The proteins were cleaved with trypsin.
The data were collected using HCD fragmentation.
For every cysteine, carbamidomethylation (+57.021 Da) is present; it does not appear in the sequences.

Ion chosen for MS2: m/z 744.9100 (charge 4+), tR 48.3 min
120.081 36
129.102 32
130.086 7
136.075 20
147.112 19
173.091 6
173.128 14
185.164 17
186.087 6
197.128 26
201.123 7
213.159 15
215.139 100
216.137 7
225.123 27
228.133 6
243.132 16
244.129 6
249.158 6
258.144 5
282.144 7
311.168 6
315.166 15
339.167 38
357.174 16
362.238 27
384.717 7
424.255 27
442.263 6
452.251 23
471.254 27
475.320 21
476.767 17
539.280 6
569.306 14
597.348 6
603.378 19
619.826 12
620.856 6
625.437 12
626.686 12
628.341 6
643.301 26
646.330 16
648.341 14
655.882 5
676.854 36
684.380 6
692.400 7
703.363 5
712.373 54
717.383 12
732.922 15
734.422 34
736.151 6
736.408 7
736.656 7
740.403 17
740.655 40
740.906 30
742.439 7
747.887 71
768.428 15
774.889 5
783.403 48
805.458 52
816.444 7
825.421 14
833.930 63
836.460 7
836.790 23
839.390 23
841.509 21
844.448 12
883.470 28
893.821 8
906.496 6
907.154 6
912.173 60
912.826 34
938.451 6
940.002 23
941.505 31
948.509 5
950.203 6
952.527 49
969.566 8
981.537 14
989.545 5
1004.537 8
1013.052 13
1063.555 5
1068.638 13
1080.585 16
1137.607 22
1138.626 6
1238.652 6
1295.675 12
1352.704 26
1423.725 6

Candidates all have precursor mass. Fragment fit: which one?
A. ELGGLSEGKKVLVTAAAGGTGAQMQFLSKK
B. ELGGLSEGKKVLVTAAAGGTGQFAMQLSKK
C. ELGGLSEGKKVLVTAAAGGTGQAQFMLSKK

The answer is B, ELGGLSEGKKVLVTAAAGGTGQFAMQLSKK.

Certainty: 0.99
Labelled peaks:
120.081: imm(F)
129.102: y1-H2O
130.086: y1-NH3
147.112: y1
173.091: internal TA
173.128: internal LS-CO
185.164: internal VL-CO
186.087: internal GQ
201.123: internal LS
213.159: internal VL
215.139: a2
225.123: b2-H2O
228.133: internal LGG
243.132: b2
244.129: internal TAA
258.144: internal GLS
282.144: b3-H2O
315.166: internal EGK
339.167: b4-H2O
357.174: b4
362.238: y3
452.251: b5-H2O
475.320: y4
476.767: y8^2
539.280: b6-H2O
569.306: y10^2
597.348: b12-H2O^2
603.378: y5
619.826: y11^2
648.341: y12^2
655.882: b13^2
676.854: y13^2
684.380: y28^4
703.363: y14-H2O^2
712.373: y14^2
717.383: y6-NH3
732.922: b15-H2O^2
734.422: y6
740.403: p-H2O^4
740.655: p-NH3^4
740.906: p-NH3^4 M+1
747.887: y15^2
768.428: b16-H2O^2
774.889: y16-NH3^2
783.403: y16^2
805.458: y7
825.421: y17-NH3^2
833.930: y17^2
836.460: y25^3
883.470: y18^2
912.173: y28^3
940.002: y19^2
952.527: y8
981.537: b10-H2O
989.545: y20^2
1004.537: b22-NH3^2
1013.052: b22^2
1063.555: y9-NH3
1080.585: y9
1137.607: y10
1238.652: y11
1295.675: y12
1352.704: y13
1423.725: y14